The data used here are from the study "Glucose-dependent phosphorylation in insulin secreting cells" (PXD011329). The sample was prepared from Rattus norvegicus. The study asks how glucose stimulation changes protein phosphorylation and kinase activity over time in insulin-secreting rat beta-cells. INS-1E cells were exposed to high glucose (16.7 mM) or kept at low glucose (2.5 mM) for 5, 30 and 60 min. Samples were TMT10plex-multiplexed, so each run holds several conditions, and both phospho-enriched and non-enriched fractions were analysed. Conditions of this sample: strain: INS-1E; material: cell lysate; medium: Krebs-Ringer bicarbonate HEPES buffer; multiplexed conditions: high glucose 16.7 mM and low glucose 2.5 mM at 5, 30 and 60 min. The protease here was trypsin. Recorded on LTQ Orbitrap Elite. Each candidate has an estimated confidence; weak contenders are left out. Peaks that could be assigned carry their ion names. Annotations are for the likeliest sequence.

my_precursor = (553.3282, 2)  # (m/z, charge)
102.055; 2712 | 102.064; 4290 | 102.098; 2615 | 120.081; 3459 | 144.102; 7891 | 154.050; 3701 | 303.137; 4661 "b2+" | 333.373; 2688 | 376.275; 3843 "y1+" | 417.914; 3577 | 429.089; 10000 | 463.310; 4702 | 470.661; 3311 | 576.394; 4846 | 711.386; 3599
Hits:
#1 (ac)-M(ox)LNSLLK(tmt) - high, 90%
Precursor mass error: +0.2 ppm
Explained intensity: 13%
Bonds covered: 2 of 6
Neutral mass: 1104.642 Da